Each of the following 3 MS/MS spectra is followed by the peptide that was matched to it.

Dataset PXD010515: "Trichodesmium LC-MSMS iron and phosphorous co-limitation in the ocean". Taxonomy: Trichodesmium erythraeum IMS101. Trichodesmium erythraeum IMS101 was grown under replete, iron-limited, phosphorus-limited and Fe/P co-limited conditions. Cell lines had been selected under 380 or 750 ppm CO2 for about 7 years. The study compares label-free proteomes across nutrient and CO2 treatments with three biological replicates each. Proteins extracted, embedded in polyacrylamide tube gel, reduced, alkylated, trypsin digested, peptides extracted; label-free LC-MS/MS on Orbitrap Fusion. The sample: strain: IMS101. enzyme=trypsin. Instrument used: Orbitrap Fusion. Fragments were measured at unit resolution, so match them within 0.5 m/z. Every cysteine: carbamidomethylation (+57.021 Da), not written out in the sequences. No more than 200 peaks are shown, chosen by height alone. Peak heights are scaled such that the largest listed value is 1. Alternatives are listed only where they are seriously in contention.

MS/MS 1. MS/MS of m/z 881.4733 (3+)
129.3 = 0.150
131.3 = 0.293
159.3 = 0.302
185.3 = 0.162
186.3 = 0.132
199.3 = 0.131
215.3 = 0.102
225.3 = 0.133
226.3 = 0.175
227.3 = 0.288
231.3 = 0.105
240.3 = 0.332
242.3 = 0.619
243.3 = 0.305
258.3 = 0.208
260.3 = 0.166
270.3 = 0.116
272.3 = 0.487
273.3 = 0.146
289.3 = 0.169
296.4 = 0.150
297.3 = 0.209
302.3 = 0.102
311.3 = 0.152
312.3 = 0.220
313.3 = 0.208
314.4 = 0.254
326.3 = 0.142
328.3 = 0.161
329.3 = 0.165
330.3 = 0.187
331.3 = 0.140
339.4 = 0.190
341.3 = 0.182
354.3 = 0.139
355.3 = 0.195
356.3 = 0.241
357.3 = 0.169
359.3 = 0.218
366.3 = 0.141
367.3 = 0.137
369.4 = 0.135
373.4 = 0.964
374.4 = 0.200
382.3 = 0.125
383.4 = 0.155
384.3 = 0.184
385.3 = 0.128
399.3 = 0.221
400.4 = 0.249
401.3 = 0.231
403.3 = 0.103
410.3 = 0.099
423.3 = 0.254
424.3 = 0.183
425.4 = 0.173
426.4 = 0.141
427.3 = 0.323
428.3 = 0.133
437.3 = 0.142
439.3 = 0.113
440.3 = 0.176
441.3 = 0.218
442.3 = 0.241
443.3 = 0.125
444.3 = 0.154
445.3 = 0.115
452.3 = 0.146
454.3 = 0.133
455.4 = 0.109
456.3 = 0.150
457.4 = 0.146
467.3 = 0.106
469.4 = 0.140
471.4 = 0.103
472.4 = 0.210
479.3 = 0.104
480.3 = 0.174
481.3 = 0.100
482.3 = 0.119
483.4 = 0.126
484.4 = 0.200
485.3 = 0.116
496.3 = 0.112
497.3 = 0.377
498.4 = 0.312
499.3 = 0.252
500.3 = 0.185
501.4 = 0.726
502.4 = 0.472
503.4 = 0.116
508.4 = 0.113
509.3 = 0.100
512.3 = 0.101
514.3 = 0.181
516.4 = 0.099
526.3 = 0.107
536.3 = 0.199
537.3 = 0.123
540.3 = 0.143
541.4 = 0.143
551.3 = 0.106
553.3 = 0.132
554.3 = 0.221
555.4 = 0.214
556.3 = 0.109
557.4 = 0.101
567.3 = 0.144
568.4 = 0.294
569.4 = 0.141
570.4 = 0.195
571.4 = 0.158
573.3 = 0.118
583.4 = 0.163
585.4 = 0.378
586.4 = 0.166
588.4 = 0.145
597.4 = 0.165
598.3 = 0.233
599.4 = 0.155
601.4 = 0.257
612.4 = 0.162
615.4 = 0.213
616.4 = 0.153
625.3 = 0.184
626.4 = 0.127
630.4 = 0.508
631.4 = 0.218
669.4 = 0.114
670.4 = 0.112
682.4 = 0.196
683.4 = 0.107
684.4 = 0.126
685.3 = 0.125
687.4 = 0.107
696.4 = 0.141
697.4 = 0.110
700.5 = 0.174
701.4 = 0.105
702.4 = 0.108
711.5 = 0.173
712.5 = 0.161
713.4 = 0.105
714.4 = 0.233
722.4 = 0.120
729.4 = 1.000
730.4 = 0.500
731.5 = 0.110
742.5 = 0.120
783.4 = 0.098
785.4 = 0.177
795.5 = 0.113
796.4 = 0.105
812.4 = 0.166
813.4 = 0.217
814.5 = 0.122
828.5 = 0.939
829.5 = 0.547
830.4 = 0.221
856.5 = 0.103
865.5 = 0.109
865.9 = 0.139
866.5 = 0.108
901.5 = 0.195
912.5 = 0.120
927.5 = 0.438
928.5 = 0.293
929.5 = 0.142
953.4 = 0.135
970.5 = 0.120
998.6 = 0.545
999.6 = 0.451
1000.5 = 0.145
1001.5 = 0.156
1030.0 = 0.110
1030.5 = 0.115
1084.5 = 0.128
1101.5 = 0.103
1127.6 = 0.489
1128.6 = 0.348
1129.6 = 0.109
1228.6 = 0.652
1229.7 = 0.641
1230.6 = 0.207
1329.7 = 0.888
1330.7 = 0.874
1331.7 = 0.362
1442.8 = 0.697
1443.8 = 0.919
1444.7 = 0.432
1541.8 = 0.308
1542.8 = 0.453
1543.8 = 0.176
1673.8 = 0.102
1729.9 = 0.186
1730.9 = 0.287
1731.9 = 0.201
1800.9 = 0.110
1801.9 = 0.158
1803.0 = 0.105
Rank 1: SALQNAGSIAGMVLTTEAVVVEKPEK
Match probability: 0.99
Modifications: none
Bond coverage: 20 of 25
Order not fixed by the main ion series: S1-A2, G7-I9, P24-K26
Identified fragments:
373.4  y3
501.4  y4
630.4  y5
729.4  y6
828.5  y7
927.5  y8
998.6  y9
1127.6  y10
1228.6  y11
1329.7  y12
1442.8  y13
1541.8  y14
1729.9  y16
865.5  y16(2+)
1800.9  y17
159.3  b2
272.3  b3
400.4  b4
514.3  b5
585.4  b6
970.5  b11
1101.5  b12
567.3  b6-H2O
711.5  y6-H2O or b8-H2O
374.4  y3 13C
586.4  b6 13C
631.4  y5 13C
730.4  y6 13C
829.5  y7 13C
928.5  y8 13C
1128.6  y10 13C
1330.7  y12 13C

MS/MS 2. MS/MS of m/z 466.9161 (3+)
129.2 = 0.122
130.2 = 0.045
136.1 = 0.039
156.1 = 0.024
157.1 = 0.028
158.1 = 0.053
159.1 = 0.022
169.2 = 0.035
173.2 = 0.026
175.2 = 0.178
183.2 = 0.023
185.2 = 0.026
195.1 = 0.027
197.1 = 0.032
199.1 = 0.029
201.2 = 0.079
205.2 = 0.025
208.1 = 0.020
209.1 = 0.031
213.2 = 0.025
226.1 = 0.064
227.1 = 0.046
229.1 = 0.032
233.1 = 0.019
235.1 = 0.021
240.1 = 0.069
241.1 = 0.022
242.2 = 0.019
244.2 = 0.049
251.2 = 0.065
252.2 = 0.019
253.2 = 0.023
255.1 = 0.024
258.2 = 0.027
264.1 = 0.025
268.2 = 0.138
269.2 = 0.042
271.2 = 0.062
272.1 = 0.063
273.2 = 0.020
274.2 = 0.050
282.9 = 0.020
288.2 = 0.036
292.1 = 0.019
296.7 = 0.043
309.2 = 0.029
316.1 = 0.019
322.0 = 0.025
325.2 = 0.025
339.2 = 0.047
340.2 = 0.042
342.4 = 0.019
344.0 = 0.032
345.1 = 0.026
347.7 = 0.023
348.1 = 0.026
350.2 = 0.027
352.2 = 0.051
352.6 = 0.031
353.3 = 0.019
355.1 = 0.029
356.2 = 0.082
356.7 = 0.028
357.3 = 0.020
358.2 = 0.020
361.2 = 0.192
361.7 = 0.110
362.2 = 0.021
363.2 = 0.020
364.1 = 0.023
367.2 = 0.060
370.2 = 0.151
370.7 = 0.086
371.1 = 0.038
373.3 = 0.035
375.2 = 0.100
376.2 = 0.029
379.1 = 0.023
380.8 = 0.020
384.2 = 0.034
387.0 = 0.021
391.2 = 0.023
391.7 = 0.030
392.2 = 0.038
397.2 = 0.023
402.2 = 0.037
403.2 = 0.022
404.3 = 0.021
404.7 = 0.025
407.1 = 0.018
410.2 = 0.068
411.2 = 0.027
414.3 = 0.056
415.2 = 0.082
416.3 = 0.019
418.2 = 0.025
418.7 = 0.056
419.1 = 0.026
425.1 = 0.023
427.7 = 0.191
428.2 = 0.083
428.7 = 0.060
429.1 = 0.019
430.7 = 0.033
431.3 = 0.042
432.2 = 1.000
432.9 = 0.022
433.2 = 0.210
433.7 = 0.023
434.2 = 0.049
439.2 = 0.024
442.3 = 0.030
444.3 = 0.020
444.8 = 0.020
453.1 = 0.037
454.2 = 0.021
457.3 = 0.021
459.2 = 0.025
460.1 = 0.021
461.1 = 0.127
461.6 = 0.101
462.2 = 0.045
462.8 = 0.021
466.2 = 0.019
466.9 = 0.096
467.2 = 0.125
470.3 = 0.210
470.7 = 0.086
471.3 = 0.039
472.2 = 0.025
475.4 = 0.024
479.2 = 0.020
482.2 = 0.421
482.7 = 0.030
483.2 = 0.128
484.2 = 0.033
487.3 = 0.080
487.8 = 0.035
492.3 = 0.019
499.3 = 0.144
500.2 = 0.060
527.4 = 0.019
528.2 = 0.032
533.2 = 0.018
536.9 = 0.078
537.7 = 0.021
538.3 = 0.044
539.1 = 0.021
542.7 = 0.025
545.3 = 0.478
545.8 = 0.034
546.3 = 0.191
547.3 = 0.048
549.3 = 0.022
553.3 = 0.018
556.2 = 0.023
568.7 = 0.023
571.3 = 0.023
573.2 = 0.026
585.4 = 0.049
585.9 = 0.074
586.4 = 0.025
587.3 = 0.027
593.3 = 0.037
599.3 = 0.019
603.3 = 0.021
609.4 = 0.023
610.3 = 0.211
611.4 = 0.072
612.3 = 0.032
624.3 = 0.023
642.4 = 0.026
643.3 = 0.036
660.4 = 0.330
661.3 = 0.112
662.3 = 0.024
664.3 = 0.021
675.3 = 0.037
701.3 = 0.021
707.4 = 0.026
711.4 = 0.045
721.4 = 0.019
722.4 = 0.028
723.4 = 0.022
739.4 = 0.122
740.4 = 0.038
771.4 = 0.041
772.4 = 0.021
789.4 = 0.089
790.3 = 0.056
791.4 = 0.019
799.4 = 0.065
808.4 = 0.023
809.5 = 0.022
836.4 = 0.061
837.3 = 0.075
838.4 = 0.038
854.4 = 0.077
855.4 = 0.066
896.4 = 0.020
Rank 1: (pyro)-QRVDKEDLGSLR
Match probability: 0.99
Modifications: cyclisation to pyroglutamate on the N-terminus
Bond coverage: 10 of 11
Order not fixed by the main ion series: Q1-R2
Identified fragments:
175.2  y1
288.2  y2
375.2  y3
432.2  y4
545.3  y5
660.4  y6
789.4  y7
268.2  b2
367.2  b3
482.2  b4
610.3  b5
739.4  b6
370.2  b6(2+)
427.7  b7(2+)
415.2  y4-NH3
361.2  b6-H2O(2+)
461.1  parent-H2O(3+)
376.2  y3 13C
416.3  y4-NH3 13C
611.4  b5 13C
661.3  y6 13C
740.4  b6 13C
790.3  y7 13C

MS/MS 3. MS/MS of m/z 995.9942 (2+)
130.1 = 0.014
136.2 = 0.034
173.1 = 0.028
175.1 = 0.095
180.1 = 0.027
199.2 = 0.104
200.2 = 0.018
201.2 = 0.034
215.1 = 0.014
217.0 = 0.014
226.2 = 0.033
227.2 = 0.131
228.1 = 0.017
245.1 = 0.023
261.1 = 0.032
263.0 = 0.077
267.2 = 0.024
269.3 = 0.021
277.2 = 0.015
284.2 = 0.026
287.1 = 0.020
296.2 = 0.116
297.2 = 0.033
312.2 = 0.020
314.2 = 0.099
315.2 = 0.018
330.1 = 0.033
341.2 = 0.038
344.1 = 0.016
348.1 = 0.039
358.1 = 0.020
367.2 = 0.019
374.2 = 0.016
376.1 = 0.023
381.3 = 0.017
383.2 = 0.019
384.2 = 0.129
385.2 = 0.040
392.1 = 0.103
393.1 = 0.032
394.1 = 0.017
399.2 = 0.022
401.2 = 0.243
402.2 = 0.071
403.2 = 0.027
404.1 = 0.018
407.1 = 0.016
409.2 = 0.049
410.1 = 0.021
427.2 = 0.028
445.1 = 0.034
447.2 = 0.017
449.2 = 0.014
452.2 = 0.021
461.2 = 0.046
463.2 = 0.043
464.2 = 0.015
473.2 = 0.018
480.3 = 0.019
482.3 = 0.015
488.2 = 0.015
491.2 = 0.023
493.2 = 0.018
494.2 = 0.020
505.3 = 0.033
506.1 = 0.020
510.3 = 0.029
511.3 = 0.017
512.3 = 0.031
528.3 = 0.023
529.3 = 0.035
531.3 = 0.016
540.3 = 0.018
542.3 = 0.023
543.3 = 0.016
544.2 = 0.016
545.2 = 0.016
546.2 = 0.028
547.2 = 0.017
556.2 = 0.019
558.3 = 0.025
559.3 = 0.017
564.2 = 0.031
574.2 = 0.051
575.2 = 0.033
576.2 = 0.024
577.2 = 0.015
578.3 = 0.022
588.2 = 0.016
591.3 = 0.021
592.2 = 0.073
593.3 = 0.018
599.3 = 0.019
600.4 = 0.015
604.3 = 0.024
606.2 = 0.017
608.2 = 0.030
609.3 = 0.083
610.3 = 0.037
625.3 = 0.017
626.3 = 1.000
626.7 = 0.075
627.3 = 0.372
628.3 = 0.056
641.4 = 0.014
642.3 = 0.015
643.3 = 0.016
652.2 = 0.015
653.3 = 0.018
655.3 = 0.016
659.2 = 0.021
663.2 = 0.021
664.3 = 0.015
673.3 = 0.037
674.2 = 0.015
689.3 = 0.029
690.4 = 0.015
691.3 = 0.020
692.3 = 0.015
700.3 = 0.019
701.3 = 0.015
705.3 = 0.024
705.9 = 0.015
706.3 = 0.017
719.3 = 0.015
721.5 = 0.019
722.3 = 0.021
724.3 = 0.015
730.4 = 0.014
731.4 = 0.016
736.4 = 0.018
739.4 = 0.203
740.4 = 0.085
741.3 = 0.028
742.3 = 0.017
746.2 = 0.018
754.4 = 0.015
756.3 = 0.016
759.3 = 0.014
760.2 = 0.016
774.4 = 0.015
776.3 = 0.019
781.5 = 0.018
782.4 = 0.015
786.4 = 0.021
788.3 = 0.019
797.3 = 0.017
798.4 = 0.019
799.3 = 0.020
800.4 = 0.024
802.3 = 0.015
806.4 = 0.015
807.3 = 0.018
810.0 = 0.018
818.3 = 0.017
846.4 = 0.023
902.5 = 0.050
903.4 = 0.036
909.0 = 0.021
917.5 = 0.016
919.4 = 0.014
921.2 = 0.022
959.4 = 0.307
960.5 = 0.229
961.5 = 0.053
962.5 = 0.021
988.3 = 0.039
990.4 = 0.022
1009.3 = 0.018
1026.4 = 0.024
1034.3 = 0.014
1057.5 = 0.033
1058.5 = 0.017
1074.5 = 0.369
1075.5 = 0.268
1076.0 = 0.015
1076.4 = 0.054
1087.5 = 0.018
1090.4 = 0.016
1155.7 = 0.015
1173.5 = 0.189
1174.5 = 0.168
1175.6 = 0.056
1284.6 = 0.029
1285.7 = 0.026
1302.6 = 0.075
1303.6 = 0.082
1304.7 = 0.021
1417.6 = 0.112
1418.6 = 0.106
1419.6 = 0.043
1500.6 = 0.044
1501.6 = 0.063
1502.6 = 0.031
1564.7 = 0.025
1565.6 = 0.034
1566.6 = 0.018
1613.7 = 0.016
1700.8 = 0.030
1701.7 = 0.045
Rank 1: ILSLM(ox)DEVDGYIPQPER
Match probability: 0.99
Modifications: oxidation on M5
Bond coverage: 14 of 16
Order not fixed by the main ion series: P15-E16
Identified fragments:
175.1  y1
401.2  y3
529.3  y4
626.3  y5
739.4  y6
902.5  y7
959.4  y8
1074.5  y9
1173.5  y10
1302.6  y11
1417.6  y12
1564.7  y13
227.2  b2
314.2  b3
427.2  b4
574.2  b5
689.3  b6
287.1  y2-NH3
384.2  y3-NH3
512.3  y4-NH3
608.2  y5-H2O
609.3  y5-NH3
722.3  y6-NH3
1057.5  y9-NH3
1284.6  y11-H2O
296.2  b3-H2O
409.2  b4-H2O
800.4  b7-H2O
199.2  a2
399.2  a4
546.2  a5
136.2  immonium Y
385.2  y3-NH3 13C
402.2  y3 13C
610.3  y5-NH3 13C
690.4  b6 13C
740.4  y6 13C
903.4  y7 13C
960.5  y8 13C
1058.5  y9-NH3 13C
1075.5  y9 13C
1174.5  y10 13C
1418.6  y12 13C